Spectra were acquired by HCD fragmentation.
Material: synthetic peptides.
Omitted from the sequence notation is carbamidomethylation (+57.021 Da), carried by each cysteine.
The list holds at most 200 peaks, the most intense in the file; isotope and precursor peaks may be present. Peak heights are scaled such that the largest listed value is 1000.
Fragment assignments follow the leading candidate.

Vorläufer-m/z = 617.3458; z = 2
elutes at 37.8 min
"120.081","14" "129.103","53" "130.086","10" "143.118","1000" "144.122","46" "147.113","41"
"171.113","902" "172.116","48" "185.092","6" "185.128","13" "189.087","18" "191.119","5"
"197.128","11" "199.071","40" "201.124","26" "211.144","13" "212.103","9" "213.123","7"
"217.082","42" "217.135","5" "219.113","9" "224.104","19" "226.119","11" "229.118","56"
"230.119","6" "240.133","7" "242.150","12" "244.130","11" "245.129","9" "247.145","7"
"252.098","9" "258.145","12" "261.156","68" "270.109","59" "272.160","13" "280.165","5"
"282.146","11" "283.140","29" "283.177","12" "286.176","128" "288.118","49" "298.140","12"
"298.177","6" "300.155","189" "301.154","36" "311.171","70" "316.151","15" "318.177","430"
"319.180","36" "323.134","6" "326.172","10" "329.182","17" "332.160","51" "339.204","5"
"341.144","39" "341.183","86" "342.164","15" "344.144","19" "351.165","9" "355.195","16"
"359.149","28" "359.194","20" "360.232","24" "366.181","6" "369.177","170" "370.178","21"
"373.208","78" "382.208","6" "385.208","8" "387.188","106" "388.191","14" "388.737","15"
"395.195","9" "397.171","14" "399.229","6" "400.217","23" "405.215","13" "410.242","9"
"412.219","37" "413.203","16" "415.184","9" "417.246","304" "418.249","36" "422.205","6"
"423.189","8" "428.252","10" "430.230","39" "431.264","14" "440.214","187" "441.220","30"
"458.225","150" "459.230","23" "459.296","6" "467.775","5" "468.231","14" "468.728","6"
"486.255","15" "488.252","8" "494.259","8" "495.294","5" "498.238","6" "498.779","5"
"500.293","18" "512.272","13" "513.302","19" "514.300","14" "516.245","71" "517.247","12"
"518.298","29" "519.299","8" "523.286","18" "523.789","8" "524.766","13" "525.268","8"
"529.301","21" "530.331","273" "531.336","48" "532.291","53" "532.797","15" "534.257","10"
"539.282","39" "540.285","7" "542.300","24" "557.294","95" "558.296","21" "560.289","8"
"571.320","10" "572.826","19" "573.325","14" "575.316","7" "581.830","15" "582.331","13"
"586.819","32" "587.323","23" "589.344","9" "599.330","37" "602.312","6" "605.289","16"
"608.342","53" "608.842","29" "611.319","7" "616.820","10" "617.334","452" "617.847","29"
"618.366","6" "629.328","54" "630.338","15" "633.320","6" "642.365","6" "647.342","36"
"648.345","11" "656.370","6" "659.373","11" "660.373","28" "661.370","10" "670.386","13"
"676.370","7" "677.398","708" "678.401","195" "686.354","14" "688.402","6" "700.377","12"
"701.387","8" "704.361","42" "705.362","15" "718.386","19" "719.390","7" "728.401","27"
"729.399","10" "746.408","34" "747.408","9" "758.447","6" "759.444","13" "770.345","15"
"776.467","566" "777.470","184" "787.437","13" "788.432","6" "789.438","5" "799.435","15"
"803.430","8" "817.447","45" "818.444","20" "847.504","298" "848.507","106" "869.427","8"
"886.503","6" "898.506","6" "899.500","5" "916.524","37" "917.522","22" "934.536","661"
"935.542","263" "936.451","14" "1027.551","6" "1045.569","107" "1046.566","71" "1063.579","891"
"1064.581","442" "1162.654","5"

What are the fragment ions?
y1 +K (147.113); y2 +N (261.156); y3 +G (318.177); y4 +V (417.246); y5 +L (530.331); y6 +F (677.398); y6^2 (339.204); y7 +V (776.467); y7^2 (388.737); y8 +A (847.504); y9 +S (934.536); y9^2 (467.775); y10 +E (1063.579); y10^2 (532.291); y11 +V (1162.654); y11^2 (581.830); b2 +AV (171.113); b3 +E (300.155); b4 +S (387.188); b5 +A (458.225); b6 +V (557.294); b7 +F (704.361); b8 +L (817.447); y1-H2O (129.103); y1-NH3 (130.086); y2-NH3 (244.130); y3-NH3 (301.154); y4-NH3 (400.217); y5-NH3 (513.302); y6-NH3 (660.373); y7-NH3 (759.444); y10-H2O (1045.569); y10-H2O^2 (523.286); y11-H2O^2 (572.826); b3-H2O (282.146); b4-H2O (369.177); b5-H2O (440.214); b6-H2O (539.282); b7-H2O (686.354); b8-H2O (799.435); b9-H2O (898.506); a2 (143.118); a3 (272.160); a4 (359.194); a5 (430.230); a6 (529.301); a7 (676.370); precursor-H2O^2 (608.342); int. ES-CO (189.087); int. ES-H2O (199.071); int. VE-CO (201.124); int. ES (217.082); int. VE (229.118); int. SAV-H2O (240.133); int. VF (247.145); int. SAV (258.145); int. ESA-H2O (270.109); int. ESA (288.118); int. VES-H2O (298.140); int. VES (316.151); int. SAVF (405.215); int. AVFL (431.264); int. VFLV (459.296); F immonium (120.081); a2 13C (144.122); b2 13C (172.116); int. VE 13C (230.119); y3 13C (319.180); b4-H2O 13C (370.178); b4 13C (388.191); y4 13C (418.249); b5-H2O 13C (441.220); b5 13C (459.230); y10-H2O^2 13C (523.789); y5 13C (531.336); y10^2 13C (532.797); b6-H2O 13C (540.285); b6 13C (558.296); y11-H2O^2 13C (573.325); y11^2 13C (582.331); precursor-H2O^2 13C (608.842); y6 13C (678.401); b7 13C (705.362); y7 13C (777.470); b8 13C (818.444); y8 13C (848.507); y9 13C (935.542); y10-H2O 13C (1046.566); y10 13C (1064.581)

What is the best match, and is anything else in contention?
AVESAVFLVGNK 99%

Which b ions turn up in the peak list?
b2, b3, b4, b5, b6, b7 and b8.